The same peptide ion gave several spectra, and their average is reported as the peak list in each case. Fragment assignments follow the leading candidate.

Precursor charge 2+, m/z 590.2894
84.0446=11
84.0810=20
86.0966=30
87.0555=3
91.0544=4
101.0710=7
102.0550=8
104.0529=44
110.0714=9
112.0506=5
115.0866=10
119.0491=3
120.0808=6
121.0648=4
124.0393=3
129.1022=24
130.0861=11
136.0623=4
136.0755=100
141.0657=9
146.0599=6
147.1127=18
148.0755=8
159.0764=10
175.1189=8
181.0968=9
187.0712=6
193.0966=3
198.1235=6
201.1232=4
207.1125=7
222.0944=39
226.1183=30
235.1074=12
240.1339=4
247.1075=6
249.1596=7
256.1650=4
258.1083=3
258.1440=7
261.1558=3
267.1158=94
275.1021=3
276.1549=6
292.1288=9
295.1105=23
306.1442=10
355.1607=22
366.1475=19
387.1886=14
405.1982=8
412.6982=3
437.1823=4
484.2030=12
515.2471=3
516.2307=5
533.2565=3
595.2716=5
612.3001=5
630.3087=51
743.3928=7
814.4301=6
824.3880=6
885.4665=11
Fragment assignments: 147.11 -> y1; 276.15 -> y2; 405.20 -> y3; 533.26 -> y4; 630.31 -> y5; 743.39 -> y6; 814.43 -> y7; 885.47 -> y8; 295.11 -> b2; 366.15 -> b3; 437.18 -> b4; 129.10 -> y1-H2O; 130.09 -> y1-NH3; 258.14 -> y2-H2O; 387.19 -> y3-H2O; 515.25 -> y4-H2O; 516.23 -> y4-NH3; 612.30 -> y5-H2O; 267.12 -> a2; 198.12 -> internal PQ-CO; 207.11 -> internal YA-CO; 226.12 -> internal PQ; 235.11 -> internal YA; 256.17 -> internal AAL; 258.11 -> internal QE; 306.14 -> internal YAA; 355.16 -> internal PQE; 484.20 -> internal PQEE; 84.04 -> immonium E-H2O; 84.08 -> immonium K-NH3; 86.10 -> immonium L/I; 101.07 -> immonium Q; 102.06 -> immonium E; 104.05 -> immonium M; 136.08 -> immonium Y
Assignment: MYAALPQEEK - high
Modifications: none | Theoretical neutral mass: 1178.5642 Da | Matched intensity: 76% | Order not fixed by the main ion series: M1-Y2

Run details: Source organism: Escherichia coli. Fragmentation: HCD.